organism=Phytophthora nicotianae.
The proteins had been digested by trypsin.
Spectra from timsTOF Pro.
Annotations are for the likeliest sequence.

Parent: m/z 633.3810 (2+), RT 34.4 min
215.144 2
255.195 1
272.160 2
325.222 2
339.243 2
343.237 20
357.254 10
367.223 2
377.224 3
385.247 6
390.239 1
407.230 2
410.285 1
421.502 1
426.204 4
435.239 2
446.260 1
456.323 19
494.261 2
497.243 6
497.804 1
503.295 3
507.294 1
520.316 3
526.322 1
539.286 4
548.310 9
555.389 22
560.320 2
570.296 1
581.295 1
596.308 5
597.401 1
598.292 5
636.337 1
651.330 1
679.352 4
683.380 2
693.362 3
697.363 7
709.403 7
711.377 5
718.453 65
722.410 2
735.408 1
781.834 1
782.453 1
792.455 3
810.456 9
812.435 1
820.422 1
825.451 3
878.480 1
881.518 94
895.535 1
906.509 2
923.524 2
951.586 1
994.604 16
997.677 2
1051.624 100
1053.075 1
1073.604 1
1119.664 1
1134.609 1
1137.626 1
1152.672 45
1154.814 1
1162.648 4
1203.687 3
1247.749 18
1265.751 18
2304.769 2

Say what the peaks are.
y3 343.24
y4 456.32
y5 555.39
y6 718.45
y7 881.52
y8 994.60
y8++ 497.80
y9 1051.62
y9++ 526.32
y10 1152.67
b3 272.16
b4 385.25
b5 548.31
b6 711.38
b8 923.52
b6-H2O 693.36
a4 357.25
a5 520.32
a6 683.38
a8 895.54
prec 1265.75
YYV internal 426.20
GLYY internal 497.24
LYYV internal 539.29

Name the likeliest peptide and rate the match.
* LTGLYYVLPVK, probability 99%

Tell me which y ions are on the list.
y3, y4, y5, y6, y7, y8, y9 and y10.